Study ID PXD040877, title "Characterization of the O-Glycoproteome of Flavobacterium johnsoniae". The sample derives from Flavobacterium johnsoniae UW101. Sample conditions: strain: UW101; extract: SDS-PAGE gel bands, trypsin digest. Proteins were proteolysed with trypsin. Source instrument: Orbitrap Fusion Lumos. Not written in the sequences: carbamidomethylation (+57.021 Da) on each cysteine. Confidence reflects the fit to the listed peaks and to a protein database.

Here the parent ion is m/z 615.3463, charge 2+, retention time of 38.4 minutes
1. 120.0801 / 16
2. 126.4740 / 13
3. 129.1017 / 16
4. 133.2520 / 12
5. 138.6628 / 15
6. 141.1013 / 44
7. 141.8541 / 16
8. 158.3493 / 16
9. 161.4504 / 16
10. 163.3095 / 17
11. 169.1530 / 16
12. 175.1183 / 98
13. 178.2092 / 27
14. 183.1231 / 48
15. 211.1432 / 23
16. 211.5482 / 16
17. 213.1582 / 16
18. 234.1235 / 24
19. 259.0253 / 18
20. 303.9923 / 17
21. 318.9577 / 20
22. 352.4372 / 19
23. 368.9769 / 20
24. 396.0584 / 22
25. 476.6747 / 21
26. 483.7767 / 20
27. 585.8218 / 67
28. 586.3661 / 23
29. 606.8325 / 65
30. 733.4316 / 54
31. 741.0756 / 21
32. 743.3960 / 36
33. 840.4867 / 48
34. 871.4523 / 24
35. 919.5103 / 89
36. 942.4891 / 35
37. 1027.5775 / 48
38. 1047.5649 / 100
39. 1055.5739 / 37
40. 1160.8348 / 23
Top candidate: (+26.02)-RQWFVQAIR
ID confidence: fairly high, 85%
Mass error: -4.0 ppm
Cleavages seen: 8 of 8
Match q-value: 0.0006
Source protein: Aminopeptidase N (Fjoh_1551, A5FJN6)
Observed mass: 1228.678 Da
Fragment annotation: 1047.5649 -> y8; 175.1183 -> y1; 919.5103 -> y7; 606.8325 -> p-NH3++; 733.4316 -> y6; 1027.5775 -> a8; 183.1231 -> b1; 1055.5739 -> b8; 743.3960 -> b5; 942.4891 -> b7; 871.4523 -> b6; 586.3661 -> y5; 120.0801 -> imm. F